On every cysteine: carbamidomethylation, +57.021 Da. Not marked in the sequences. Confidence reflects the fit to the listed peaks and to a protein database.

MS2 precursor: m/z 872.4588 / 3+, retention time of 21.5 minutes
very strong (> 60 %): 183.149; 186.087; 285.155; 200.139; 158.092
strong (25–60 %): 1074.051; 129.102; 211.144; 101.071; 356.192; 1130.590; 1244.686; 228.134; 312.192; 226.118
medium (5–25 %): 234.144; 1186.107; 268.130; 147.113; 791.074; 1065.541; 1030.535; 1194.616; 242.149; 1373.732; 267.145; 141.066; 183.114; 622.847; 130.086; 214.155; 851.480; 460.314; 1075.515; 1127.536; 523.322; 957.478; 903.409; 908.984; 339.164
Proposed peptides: {"NLQISNEDLSKEPSISREDLISK": "high, 99%"}
Modifications: none
Monoisotopic mass: 2614.3450 Da
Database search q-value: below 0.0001
Interpreted peaks:
y1: 147.11
y2: 234.14
y4: 460.31
y11: 1244.69
y11++: 622.85
y12: 1373.73
y15++: 851.48
y16++: 908.98
y18++: 1030.54
y19++: 1074.05
y20++: 1130.59
y21++: 1194.62
b2: 228.13
b3: 356.19
y1-H2O: 129.10
y1-NH3: 130.09
y19-NH3++: 1065.54
y21-NH3++: 1186.11
b3-NH3: 339.16
a2: 200.14
int. LQ-CO: 214.16
int. LQ: 242.15
imm(Q): 101.07

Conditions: Cleavage enzyme: trypsin. Acquired on Orbitrap Exploris 480.